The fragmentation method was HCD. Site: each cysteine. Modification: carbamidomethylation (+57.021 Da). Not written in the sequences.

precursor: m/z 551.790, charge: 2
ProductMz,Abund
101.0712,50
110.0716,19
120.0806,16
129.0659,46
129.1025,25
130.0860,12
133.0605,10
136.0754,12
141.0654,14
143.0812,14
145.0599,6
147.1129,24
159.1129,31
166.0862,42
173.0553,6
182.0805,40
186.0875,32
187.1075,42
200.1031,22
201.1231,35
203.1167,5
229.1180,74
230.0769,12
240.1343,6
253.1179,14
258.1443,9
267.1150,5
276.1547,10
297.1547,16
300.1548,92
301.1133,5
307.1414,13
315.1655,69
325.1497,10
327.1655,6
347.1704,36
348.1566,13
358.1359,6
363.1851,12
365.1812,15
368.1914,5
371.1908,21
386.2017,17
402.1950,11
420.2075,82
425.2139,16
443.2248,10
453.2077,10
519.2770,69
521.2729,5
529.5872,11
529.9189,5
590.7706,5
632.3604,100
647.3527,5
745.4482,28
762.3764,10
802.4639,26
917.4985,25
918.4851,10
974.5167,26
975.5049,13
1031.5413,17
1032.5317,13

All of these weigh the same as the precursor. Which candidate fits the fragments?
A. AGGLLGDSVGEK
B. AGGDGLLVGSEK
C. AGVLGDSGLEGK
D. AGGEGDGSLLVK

B, namely AGGDGLLVGSEK. Matched ions (b and y): 8 for A, 15 for B, 5 for C and 6 for D.

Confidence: 0.99
Assigned peaks:
m/z 147.11: y1
m/z 276.15: y2
m/z 363.19: y3
m/z 420.21: y4
m/z 519.28: y5
m/z 632.36: y6
m/z 745.45: y7
m/z 802.46: y8
m/z 917.50: y9
m/z 974.52: y10
m/z 1031.54: y11
m/z 129.07: b2
m/z 186.09: b3
m/z 301.11: b4
m/z 358.14: b5
m/z 129.10: y1-H2O
m/z 130.09: y1-NH3
m/z 258.14: y2-H2O
m/z 402.20: y4-H2O
m/z 453.21: b6-H2O
m/z 101.07: a2
m/z 145.06: internal-GS
m/z 173.06: internal-GD
m/z 230.08: internal-GGD